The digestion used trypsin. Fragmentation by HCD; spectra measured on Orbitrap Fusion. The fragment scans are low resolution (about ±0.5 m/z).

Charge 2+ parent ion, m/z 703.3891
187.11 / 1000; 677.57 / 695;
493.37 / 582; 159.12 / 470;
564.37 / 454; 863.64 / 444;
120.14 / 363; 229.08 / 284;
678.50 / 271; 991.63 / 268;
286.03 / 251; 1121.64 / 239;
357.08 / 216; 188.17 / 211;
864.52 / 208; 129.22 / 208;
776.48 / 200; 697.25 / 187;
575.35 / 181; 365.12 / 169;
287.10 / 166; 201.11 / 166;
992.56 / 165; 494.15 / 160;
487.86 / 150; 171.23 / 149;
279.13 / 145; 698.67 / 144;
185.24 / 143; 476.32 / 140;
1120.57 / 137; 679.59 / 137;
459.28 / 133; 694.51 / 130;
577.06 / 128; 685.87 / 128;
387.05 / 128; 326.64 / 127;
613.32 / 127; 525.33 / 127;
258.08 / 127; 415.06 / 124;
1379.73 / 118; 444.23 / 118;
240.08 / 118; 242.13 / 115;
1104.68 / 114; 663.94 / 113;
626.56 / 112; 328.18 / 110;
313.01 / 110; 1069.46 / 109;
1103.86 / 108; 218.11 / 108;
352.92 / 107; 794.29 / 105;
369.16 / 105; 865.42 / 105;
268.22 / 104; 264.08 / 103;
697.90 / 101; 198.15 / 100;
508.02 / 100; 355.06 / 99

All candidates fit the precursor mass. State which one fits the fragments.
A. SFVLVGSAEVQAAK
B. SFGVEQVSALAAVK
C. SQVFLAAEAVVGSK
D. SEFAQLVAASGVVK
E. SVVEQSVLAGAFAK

Answer: E

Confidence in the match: firm
Matched peaks:
120.14: immonium F
129.22: y1-H2O
159.12: a2
187.11: b2
201.11: y2-NH3
218.11: y2
258.08: a3
268.22: b3-H2O
286.03: b3
365.12: y3
415.06: b4
476.32: y5-NH3
493.37: y5
525.33: b5-H2O
564.37: y6
613.32: b6-NH3
677.57: y7
678.50: y7+i
694.51: precursor-H2O^2
776.48: y8
863.64: y9
864.52: y9+i
991.63: y10
992.56: y10+i
1120.57: y11